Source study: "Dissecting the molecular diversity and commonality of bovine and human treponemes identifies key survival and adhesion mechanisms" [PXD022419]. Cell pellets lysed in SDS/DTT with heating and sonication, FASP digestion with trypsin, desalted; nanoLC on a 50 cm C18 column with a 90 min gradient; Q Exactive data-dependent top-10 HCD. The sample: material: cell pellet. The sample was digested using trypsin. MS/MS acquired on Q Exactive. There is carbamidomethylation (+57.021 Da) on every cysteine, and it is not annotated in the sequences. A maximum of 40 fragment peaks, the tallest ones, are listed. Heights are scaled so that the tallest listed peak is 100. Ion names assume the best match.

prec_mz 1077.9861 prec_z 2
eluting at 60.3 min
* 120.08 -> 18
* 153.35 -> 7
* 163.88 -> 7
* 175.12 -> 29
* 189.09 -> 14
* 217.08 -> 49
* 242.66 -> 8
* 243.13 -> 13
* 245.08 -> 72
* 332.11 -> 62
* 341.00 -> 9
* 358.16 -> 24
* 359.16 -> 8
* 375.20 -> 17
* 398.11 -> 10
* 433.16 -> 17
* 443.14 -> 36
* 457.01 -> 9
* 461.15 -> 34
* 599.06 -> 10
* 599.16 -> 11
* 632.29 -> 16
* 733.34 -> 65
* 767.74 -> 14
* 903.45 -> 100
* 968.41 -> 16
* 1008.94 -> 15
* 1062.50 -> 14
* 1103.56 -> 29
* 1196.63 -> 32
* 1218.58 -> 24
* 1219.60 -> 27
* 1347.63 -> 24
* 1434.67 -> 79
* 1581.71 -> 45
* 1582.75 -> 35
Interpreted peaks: 175.12 -> y1 +R, 375.20 -> y3 +AE, 632.29 -> y5 +EQ, 733.34 -> y6 +T, 903.45 -> y8 +GI, 1103.56 -> y10 +TV, 1218.58 -> y11 +D, 1347.63 -> y12 +E, 1434.67 -> y13 +S, 1581.71 -> y14 +F, 217.08 -> b2 +SE, 332.11 -> b3 +D, 461.15 -> b4 +E, 443.14 -> b4-H2O, 189.09 -> a2, 243.13 -> internal-EL, 245.08 -> internal-ED, 358.16 -> internal-DEL, 359.16 -> internal-TEQ, 120.08 -> imm(F)
Likeliest peptide: SEDELFSEDTVGITEQAER, 0.99
Modifications: none; Theoretical neutral mass: 2153.9601 Da; Cleavages seen: 13 of 18; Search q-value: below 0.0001; Observed mass: 2153.958 Da; Residues the ladder does not order: S1-E2, T10-V11, G12-I13, E15-Q16, A17-E18